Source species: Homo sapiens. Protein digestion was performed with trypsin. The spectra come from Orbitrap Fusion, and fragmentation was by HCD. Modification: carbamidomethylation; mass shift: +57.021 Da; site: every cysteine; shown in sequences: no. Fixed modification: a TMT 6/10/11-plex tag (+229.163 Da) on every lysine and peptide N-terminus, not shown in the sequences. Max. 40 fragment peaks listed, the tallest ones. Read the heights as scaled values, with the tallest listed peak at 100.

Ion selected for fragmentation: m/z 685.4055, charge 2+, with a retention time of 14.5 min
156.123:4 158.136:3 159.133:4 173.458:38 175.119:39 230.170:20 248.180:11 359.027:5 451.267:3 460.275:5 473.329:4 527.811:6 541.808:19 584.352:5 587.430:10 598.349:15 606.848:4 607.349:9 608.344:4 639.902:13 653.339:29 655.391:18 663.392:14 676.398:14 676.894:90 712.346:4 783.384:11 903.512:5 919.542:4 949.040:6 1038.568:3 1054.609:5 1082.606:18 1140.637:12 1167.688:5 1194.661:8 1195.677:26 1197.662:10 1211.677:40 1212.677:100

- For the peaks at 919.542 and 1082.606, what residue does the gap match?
  Delta = 163.064; match: tyrosine (Y) (residue mass 163.063).

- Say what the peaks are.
  y(1) = 175.12, y(3) = 451.27, y(5) = 712.35, y(6) = 783.38, b(1) = 587.43, b(4) = 919.54, b(4)++ = 460.28, b(5) = 1082.61, b(5)++ = 541.81, b(6)++ = 598.35, a(5) = 1054.61, precursor-H2O++ = 676.40, precursor-NH3++ = 676.89, tag ion = 230.17

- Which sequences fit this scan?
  {"KACTYIR": "almost certain"}

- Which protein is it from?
  Dolichyl-diphosphooligosaccharide--protein glycosyltransferase subunit 2 (RPN2, P04844), residues 70 to 76.